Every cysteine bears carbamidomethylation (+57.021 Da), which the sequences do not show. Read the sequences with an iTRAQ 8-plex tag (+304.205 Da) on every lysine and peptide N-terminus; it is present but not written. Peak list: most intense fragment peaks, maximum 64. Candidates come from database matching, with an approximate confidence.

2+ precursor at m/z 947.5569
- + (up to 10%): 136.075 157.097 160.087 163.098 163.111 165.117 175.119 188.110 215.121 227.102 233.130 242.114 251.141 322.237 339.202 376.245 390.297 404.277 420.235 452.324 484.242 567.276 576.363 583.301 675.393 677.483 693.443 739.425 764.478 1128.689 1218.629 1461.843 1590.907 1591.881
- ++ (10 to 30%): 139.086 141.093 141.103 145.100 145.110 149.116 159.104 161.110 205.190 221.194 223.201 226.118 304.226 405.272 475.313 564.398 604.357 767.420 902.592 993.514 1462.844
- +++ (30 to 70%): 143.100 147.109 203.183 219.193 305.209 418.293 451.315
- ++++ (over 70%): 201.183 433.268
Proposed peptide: QPGSLETIAELK - 90%
Mods: only the fixed ones
Chemical formula: C70[13C]14H144N20[15N]2O26
Precursor error: -2.1 ppm
Organism: Microcystis aeruginosa
Neutral mass: 1893.099 Da
Assignments: {"PGS internal": 242.114, "whole tag": 305.209, "a1": 405.272, "b1": 433.268, "y1": 451.315, "y2": 564.398, "y3": 693.443, "y4": 764.478, "y11": 1461.843, "y11 isotope": 1462.844}

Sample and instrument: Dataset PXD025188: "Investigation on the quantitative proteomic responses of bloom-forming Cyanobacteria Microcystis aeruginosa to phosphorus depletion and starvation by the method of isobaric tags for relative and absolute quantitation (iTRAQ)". The sample originates from Microcystis aeruginosa. Sample conditions: strain: FACHB-905; material: cells; medium: BG-11 with varied phosphorus; time: 7 days; mixed conditions: phosphorus 5.4 mg/L (2 replicates), 0.054 mg/L (3 replicates), 0 mg/L (3 replicates); fraction: SCX fraction 5. The protease here was trypsin. Measured on Q Exactive HF (HCD).